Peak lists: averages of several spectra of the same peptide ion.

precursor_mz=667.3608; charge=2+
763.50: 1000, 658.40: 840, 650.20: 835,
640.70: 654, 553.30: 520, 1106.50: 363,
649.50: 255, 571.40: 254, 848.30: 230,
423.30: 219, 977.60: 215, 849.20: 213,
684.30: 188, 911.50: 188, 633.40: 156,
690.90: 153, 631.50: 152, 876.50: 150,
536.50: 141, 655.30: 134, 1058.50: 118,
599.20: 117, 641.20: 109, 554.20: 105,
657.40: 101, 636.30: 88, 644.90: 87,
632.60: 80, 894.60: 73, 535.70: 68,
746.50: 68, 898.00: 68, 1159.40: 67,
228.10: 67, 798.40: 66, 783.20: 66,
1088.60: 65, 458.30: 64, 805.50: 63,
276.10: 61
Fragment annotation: {"y2": 276.10, "y3": 423.30, "y4": 536.50, "y5": 650.20, "y6": 763.50, "y7": 876.50, "y8": 977.60, "y9": 1106.50, "b2": 228.10, "b4": 458.30, "b5": 571.40, "b6": 684.30, "b7": 798.40, "b8": 911.50, "b9": 1058.50, "b10": 1159.40, "y5-NH3": 633.40, "y6-NH3": 746.50, "y9-H2O": 1088.60, "b5-H2O": 553.30, "b8-NH3": 894.60, "parent-H2O²⁺": 658.40, "b5-H2O iso1": 554.20}
Assignment: NIETIINIM[+15.9949]TR - very high, 99%
Mods: oxidation on M9 | Elemental formula: C56H100N16O19S | Cleavages seen: 9 of 10 | Protein: Transcription elongation factor S-II (tfs1, P49373) | Position in protein: 21-31 | Taxon: Schizosaccharomyces pombe | Residues the ladder does not order: N1-I2

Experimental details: This one is from Schizosaccharomyces pombe. Fragmentation technique: CID. Low-resolution MS/MS; allow 0.5 m/z on fragment masses.